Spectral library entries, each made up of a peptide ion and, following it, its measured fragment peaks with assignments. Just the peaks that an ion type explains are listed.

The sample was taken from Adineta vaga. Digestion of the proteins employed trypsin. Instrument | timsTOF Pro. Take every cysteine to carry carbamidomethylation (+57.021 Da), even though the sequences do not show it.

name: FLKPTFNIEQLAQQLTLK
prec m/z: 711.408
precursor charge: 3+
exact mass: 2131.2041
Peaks
261.162=0.092 <b2>
328.160=0.158 <internal-AQQ>
343.197=0.096 <internal-QLT>
424.742=0.159 <b7++>
474.268=0.098 <internal-KPTF>
474.332=0.071 <y4>
481.283=0.104 <b8++>
512.813=0.079 <y9-H2O++>
545.803=0.191 <b9++>
587.361=0.083 <b5>
602.387=0.297 <y5>
609.837=0.092 <b10++>
702.343=0.098 <internal-PTFNIE>
713.421=0.188 <y6-NH3>
730.448=0.362 <y6>
734.421=0.124 <b6>
783.478=0.066 <y7-H2O>
784.453=0.126 <y7-NH3>
801.480=1.000 <y7>
848.466=0.639 <b7>
872.488=0.065 <y15++>
914.564=0.416 <y8>
961.550=0.303 <b8>
1024.612=0.086 <y9-H2O>
1025.595=0.157 <y9-NH3>
1042.623=0.272 <y9>
1090.591=0.172 <b9>
1171.663=0.134 <y10>
Reliability: 99%

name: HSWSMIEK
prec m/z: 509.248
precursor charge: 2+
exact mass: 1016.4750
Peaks
258.146=0.262 <y2-H2O>
274.119=0.092 <internal-SW>
276.154=0.156 <y2>
411.177=0.156 <b3>
432.195=0.163 <y7-NH3++>
480.201=0.461 <b4-H2O>
492.189=0.117 <internal-SWSM>
498.209=0.479 <b4>
500.239=0.347 <precursor-H2O++>
520.283=0.140 <y4>
601.259=0.257 <a5>
607.316=0.337 <y5>
611.240=0.826 <b5-H2O>
629.252=1.000 <b5>
714.340=0.313 <a6>
724.326=0.227 <b6-H2O>
742.335=0.456 <b6>
793.394=0.589 <y6>
853.363=0.102 <b7-H2O>
871.378=0.104 <b7>
880.418=0.532 <y7>
Reliability: 99%

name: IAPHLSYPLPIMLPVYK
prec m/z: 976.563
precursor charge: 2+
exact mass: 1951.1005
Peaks
235.120=0.070 <internal-PH>
310.179=0.135 <y2>
419.235=0.479 <b4>
435.238=0.081 <internal-PHLS>
506.298=0.385 <y4>
532.321=0.763 <b5>
602.349=0.073 <y5-NH3>
619.361=0.205 <b6>
695.351=0.069 <internal-PHLSYP>
750.426=0.167 <y6>
782.421=0.256 <b7>
875.475=0.085 <y15-H2O++>
884.501=1.000 <y15++>
920.016=0.198 <y16++>
967.545=0.065 <precursor-H2O++>
968.057=0.118 <precursor-NH3++>
1170.697=0.285 <y10>
1420.800=0.081 <y12>
Reliability: 99%

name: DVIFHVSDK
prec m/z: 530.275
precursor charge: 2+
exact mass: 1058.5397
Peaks
215.104=0.148 <b2>
285.135=0.108 <internal-FH>
328.182=0.079 <b3>
349.171=0.197 <y3>
384.205=0.190 <internal-FHV>
398.219=0.411 <internal-IFH>
423.233=0.084 <y7++>
430.234=0.074 <y4-H2O>
439.196=0.076 <internal-HVSD>
448.240=0.369 <y4>
497.292=0.147 <internal-VIFH>
521.770=0.068 <precursor-NH3++>
585.302=0.581 <y5>
732.367=1.000 <y6>
798.420=0.076 <b7>
845.453=0.791 <y7>
Reliability: 99%

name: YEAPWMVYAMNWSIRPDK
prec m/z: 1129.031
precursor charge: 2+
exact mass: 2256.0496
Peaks
265.118=0.102 <a2>
293.115=0.110 <b2>
461.207=0.124 <b4>
514.251=0.208 <internal-PWMV>
515.287=0.110 <y4>
619.288=0.108 <a5>
628.381=0.128 <y5>
647.278=0.250 <b5>
698.391=0.098 <y6-NH3>
715.407=0.159 <y6>
778.326=0.337 <b6>
877.392=0.657 <b7>
901.487=0.183 <y7>
947.462=0.655 <y15++>
947.965=1.000 <y15++ 13C>
982.973=0.450 <y16++>
1015.536=0.442 <y8>
1040.436=0.091 <b8>
1146.581=0.220 <y9>
1217.612=0.181 <y10>
1380.686=0.205 <y11>
Reliability: 99%